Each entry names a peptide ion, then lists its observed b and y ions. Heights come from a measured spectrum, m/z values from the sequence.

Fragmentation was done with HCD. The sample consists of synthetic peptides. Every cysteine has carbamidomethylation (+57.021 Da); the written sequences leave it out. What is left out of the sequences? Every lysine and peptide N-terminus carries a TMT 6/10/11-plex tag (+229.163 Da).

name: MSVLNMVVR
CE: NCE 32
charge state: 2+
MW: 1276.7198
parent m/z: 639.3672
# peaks
	m/z = 175.12 ab = 1000 label = y1+
	m/z = 274.19 ab = 60 label = y2+
	m/z = 361.21 ab = 400 label = b1+
	m/z = 448.24 ab = 150 label = b2+
	m/z = 547.31 ab = 270 label = b3+
	m/z = 660.40 ab = 250 label = b4+
	m/z = 731.42 ab = 220 label = y6+
	m/z = 774.44 ab = 620 label = b5+
	m/z = 830.49 ab = 120 label = y7+
	m/z = 905.48 ab = 780 label = b6+
	m/z = 917.52 ab = 620 label = y8+
	m/z = 1004.55 ab = 560 label = b7+
	m/z = 1103.62 ab = 430 label = b8+

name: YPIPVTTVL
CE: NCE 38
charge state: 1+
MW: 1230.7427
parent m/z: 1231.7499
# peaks
	m/z = 231.17 ab = 40 label = y2+
	m/z = 393.23 ab = 1000 label = b1+
	m/z = 490.29 ab = 530 label = b2+
	m/z = 603.37 ab = 520 label = b3+
	m/z = 629.39 ab = 30 label = y6+
	m/z = 700.42 ab = 20 label = b4+
	m/z = 799.49 ab = 60 label = b5+
	m/z = 900.54 ab = 30 label = b6+
	m/z = 1001.59 ab = 20 label = b7+

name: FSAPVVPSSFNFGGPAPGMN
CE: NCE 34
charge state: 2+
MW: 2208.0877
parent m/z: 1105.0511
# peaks
	m/z = 133.06 ab = 60 label = y1+
	m/z = 264.10 ab = 90 label = y2+
	m/z = 321.12 ab = 50 label = y3+
	m/z = 377.24 ab = 60 label = b1+
	m/z = 418.18 ab = 1000 label = y4+
	m/z = 464.27 ab = 110 label = b2+
	m/z = 489.21 ab = 20 label = y5+
	m/z = 535.31 ab = 320 label = b3+
	m/z = 586.27 ab = 70 label = y6+
	m/z = 632.36 ab = 50 label = b4+
	m/z = 643.29 ab = 40 label = y7+
	m/z = 700.31 ab = 40 label = y8+
	m/z = 731.43 ab = 430 label = b5+
	m/z = 830.50 ab = 800 label = b6+
	m/z = 847.38 ab = 20 label = y9+
	m/z = 1014.58 ab = 30 label = b8+
	m/z = 1101.61 ab = 30 label = b9+
	m/z = 1248.68 ab = 30 label = b10+
	m/z = 1362.73 ab = 50 label = b11+
	m/z = 1379.60 ab = 20 label = y14+
	m/z = 1509.79 ab = 30 label = b12+
	m/z = 1566.82 ab = 20 label = b13+
	m/z = 1623.84 ab = 30 label = b14+
	m/z = 1791.93 ab = 30 label = b16+

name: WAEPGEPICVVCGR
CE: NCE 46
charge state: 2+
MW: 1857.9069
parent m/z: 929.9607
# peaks
	m/z = 175.12 ab = 360 label = y1+
	m/z = 232.14 ab = 170 label = y2+
	m/z = 392.17 ab = 150 label = y3+
	m/z = 416.25 ab = 1000 label = b1+
	m/z = 487.29 ab = 560 label = b2+
	m/z = 491.24 ab = 110 label = y4+
	m/z = 590.31 ab = 90 label = y5+
	m/z = 616.33 ab = 710 label = b3+
	m/z = 713.38 ab = 40 label = b4+
	m/z = 750.34 ab = 80 label = y6+
	m/z = 770.40 ab = 160 label = b5+
	m/z = 863.42 ab = 20 label = y7+
	m/z = 899.45 ab = 300 label = b6+
	m/z = 960.48 ab = 190 label = y8+
	m/z = 996.50 ab = 20 label = b7+
	m/z = 1109.58 ab = 10 label = b8+
	m/z = 1146.54 ab = 20 label = y10+
	m/z = 1243.59 ab = 90 label = y11+
	m/z = 1443.67 ab = 10 label = y13+

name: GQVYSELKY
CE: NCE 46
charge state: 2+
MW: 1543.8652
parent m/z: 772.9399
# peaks
	m/z = 287.19 ab = 460 label = b1+
	m/z = 415.25 ab = 1000 label = b2+
	m/z = 514.32 ab = 450 label = b3+
	m/z = 539.34 ab = 140 label = y2+
	m/z = 652.42 ab = 80 label = y3+
	m/z = 677.38 ab = 290 label = b4+
	m/z = 764.41 ab = 220 label = b5+
	m/z = 781.47 ab = 40 label = y4+
	m/z = 868.50 ab = 80 label = y5+
	m/z = 893.46 ab = 240 label = b6+
	m/z = 1006.54 ab = 40 label = b7+
	m/z = 1031.56 ab = 30 label = y6+

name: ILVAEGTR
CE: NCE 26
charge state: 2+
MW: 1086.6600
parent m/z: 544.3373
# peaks
	m/z = 175.12 ab = 450 label = y1+
	m/z = 276.17 ab = 20 label = y2+
	m/z = 333.19 ab = 1000 label = y3+
	m/z = 343.25 ab = 620 label = b1+
	m/z = 456.34 ab = 300 label = b2+
	m/z = 462.23 ab = 60 label = y4+
	m/z = 533.27 ab = 180 label = y5+
	m/z = 555.41 ab = 330 label = b3+
	m/z = 626.44 ab = 310 label = b4+
	m/z = 632.34 ab = 260 label = y6+
	m/z = 745.42 ab = 700 label = y7+
	m/z = 755.49 ab = 980 label = b5+
	m/z = 812.51 ab = 190 label = b6+
	m/z = 913.56 ab = 250 label = b7+

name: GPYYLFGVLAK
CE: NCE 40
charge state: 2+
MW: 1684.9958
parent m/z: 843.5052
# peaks
	m/z = 287.19 ab = 760 label = b1+
	m/z = 376.28 ab = 740 label = y1+
	m/z = 447.31 ab = 720 label = y2+
	m/z = 547.31 ab = 520 label = b3+
	m/z = 560.40 ab = 460 label = y3+
	m/z = 710.37 ab = 1000 label = b4+
	m/z = 716.49 ab = 450 label = y5+
	m/z = 823.46 ab = 610 label = b5+
	m/z = 863.56 ab = 270 label = y6+
	m/z = 970.52 ab = 260 label = b6+
	m/z = 1027.55 ab = 270 label = b7+
	m/z = 1126.61 ab = 230 label = b8+

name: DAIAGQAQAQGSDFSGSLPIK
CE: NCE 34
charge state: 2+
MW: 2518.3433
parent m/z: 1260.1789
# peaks
	m/z = 345.20 ab = 230 label = b1+
	m/z = 376.28 ab = 490 label = y1+
	m/z = 416.23 ab = 360 label = b2+
	m/z = 489.36 ab = 40 label = y2+
	m/z = 529.32 ab = 390 label = b3+
	m/z = 586.41 ab = 1000 label = y3+
	m/z = 600.36 ab = 270 label = b4+
	m/z = 657.38 ab = 120 label = b5+
	m/z = 699.50 ab = 120 label = y4+
	m/z = 785.44 ab = 250 label = b6+
	m/z = 786.53 ab = 20 label = y5+
	m/z = 843.55 ab = 80 label = y6+
	m/z = 856.47 ab = 160 label = b7+
	m/z = 930.58 ab = 60 label = y7+
	m/z = 984.53 ab = 170 label = b8+
	m/z = 1055.57 ab = 100 label = b9+
	m/z = 1077.65 ab = 90 label = y8+
	m/z = 1183.63 ab = 80 label = b10+
	m/z = 1192.68 ab = 30 label = y9+
	m/z = 1279.71 ab = 10 label = y10+
	m/z = 1327.68 ab = 10 label = b12+
	m/z = 1336.73 ab = 70 label = y11+
	m/z = 1442.71 ab = 40 label = b13+
	m/z = 1464.79 ab = 20 label = y12+
	m/z = 1535.83 ab = 30 label = y13+
	m/z = 1663.89 ab = 10 label = y14+
	m/z = 1734.92 ab = 10 label = y15+
	m/z = 1820.86 ab = 10 label = b17+
	m/z = 1920.00 ab = 10 label = y17+
	m/z = 1933.95 ab = 10 label = b18+